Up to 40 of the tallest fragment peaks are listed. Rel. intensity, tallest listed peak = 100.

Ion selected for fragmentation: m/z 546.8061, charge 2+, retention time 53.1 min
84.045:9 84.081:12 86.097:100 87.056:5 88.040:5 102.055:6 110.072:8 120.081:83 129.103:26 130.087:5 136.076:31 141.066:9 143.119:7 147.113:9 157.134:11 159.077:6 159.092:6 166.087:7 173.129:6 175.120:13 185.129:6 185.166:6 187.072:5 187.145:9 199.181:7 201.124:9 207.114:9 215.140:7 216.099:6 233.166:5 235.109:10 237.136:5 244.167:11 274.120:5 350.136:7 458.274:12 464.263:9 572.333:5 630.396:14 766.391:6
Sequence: SDFITLIQR
ID confidence: probable
Chemical formula: C49H81N13O15
Calculated monoisotopic mass: 1091.5975 Da
Precursor error: +0.1 ppm
Share of listed intensity explained: 48%
Cleavages seen: 3 of 8
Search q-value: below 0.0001
Order taken from the database: S1-F3, T5-Q8
Peak assignments: 86.10 (immonium L/I); 120.08 (immonium F); 630.40 (y5); 175.12 (y1); 84.05 (immonium Q-NH3); 187.15 (internal-IT-CO); 215.14 (internal-IT); 350.14 (b3); 88.04 (immonium D)

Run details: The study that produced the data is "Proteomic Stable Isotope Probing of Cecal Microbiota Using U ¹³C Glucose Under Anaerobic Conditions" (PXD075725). Sample details: organism: mouse cecal microbiota; treatment: 100% U-13C glucose labelling; medium: deoxygenated M9 medium with 0.3 g/L sodium thioglycolate; setting: anaerobic incubation. Proteins were cut into peptides with trypsin. Instrument: Orbitrap Fusion Lumos, HCD.